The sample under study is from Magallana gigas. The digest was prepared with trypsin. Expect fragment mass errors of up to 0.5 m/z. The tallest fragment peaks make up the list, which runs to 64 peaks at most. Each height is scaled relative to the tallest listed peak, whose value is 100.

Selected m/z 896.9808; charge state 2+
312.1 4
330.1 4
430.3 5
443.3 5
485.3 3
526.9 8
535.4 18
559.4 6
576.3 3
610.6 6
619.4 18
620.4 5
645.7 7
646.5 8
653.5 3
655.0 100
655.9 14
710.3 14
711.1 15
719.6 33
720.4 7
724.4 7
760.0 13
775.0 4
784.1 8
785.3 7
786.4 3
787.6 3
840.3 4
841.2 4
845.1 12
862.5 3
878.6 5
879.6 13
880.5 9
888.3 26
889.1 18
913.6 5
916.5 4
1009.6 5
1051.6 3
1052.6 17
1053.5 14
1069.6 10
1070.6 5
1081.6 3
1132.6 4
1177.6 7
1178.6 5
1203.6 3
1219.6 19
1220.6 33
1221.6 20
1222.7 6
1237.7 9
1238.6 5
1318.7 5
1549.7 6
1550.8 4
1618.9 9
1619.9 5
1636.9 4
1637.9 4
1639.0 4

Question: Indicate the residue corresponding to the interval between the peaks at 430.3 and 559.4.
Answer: A residue mass of 129.0, that of glutamate (E), matches the observed gap of 129.1.

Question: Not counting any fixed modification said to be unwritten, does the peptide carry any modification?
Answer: Nope.

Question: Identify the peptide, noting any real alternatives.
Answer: IIEEAPAPGLNEEVRR, probability 99%

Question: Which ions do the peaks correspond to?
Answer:
430.3,y3
485.3,b4
535.4,y9 2+
559.4,y4
619.4,y11 2+
653.5,b6
655.0,y12 2+
719.6,y13 2+
724.4,b7
878.6,b9
888.3,precursor-H2O 2+
1051.6,y9-H2O
1052.6,y9-NH3
1053.5,y9-NH3 iso1
1069.6,y9
1070.6,y9 iso1
1219.6,y11-H2O
1220.6,y11-NH3
1221.6,y11-NH3 iso1
1237.7,y11
1238.6,y11 iso1
1549.7,y14-NH3
1550.8,y14-NH3 iso1
1618.9,b15
1619.9,b15 iso1